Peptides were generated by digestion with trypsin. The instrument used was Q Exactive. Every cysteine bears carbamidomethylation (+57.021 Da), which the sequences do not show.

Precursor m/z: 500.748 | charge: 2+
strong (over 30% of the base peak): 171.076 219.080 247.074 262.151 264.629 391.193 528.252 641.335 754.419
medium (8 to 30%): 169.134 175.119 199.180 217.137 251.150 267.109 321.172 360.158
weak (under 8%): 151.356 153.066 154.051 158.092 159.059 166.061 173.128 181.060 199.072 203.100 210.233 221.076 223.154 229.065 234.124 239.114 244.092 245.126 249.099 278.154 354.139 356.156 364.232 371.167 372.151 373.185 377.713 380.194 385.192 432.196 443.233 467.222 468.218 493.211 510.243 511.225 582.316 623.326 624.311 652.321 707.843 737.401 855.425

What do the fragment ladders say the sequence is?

The precursor appears at m/z 500.748 with charge 2+; its neutral mass is 999.481 Da.

y ladder, starting at 19.018 for water plus a proton, read from the C-terminus:
y1 175.119: +156.101 = R
y2 262.151: +87.032 = S
y3 391.193: +129.042 = E
y4 528.252: +137.059 = H
y5 641.335: +113.083 = L/I
y6 754.419: +113.084 = L/I
End of the y ladder to MH+: 246.07 = maybe D + M; order not shown

The b-ion series, read from the N-terminus, with a start of 1.007 (one proton):
b2 247.074: +246.067 = maybe D + M; order not shown
b3 360.158: +113.084 = L/I

Result: <gap 246.067>LLHESR, incomplete where a mass is shown. Leu and Ile weigh the same, so both are written L.

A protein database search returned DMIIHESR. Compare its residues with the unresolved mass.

The gap of 246.067 is DM, calculated 246.067.
Its calculated mass is 999.481 Da, and the precursor gives 999.481.

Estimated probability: 99%
Assigned peaks:
158.092: y1-NH3+
175.119: y1+
219.080: a2+
223.154: int. IH-CO
229.065: b2-H2O+
239.114: int. HE-CO
245.126: y2-NH3+
247.074: b2+
249.099: int. HE-H2O
251.150: int. IH
262.151: y2+
264.629: y4++
267.109: int. HE
321.172: y5++
354.139: int. HES
360.158: b3+
364.232: int. IIH
373.185: y3-H2O+
377.713: y6++
380.194: int. IHE
391.193: y3+
443.233: y7++
467.222: int. IHES
510.243: y4-H2O+
511.225: y4-NH3+
528.252: y4+
623.326: y5-H2O+
624.311: y5-NH3+
641.335: y5+
754.419: y6+